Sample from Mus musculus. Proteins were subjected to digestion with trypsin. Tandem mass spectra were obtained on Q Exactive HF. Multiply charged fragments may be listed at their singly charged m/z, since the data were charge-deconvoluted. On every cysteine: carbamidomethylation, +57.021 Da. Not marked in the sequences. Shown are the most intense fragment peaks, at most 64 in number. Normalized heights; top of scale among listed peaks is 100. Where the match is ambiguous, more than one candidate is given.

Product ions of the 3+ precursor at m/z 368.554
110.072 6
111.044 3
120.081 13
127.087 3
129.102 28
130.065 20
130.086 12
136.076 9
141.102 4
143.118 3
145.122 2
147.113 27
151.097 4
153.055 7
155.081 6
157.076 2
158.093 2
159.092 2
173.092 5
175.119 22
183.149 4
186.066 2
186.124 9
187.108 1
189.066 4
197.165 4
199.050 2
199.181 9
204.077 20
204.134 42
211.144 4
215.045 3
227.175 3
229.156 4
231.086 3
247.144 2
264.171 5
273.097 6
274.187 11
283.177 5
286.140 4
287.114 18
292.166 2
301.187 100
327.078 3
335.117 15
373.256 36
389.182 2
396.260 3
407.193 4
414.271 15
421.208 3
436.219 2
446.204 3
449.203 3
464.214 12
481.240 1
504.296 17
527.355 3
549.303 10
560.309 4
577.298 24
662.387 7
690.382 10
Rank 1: KYDGIILPGK, probability 0.99
Modifications: none | Molecular formula: C52H86N12O14 | Calculated mass: 1102.6386 Da | Matched intensity: 60% | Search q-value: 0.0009 | From protein: Large ribosomal subunit protein uL5 (Rpl11, Q9CXW4) | Protein positions: 169-178 | Order taken from the database: K1-Y2
Peak labels: {"y3": 301.187, "y2": 204.134, "y1-18": 129.102, "y1": 147.113, "b5": 577.298, "y4": 414.271, "y1-17": 130.086, "b4": 464.214, "a5": 549.303, "b6": 690.382, "internal-II-28": 199.181, "immonium Y": 136.076, "y2-18": 186.124, "a6": 662.387, "internal-PG": 155.081, "a2": 264.171, "y3-18": 283.177, "y3^2": 151.097, "b3": 407.193, "internal-DGI": 286.140, "internal-LP": 211.144, "internal-LP-28": 183.149, "y5": 527.355, "internal-II": 227.175, "internal-PG-28": 127.087, "y4-18": 396.260, "internal-YDGI": 449.203, "b4-18": 446.204, "b3-18": 389.182, "b2": 292.166, "a4": 436.219, "y2-17": 187.108}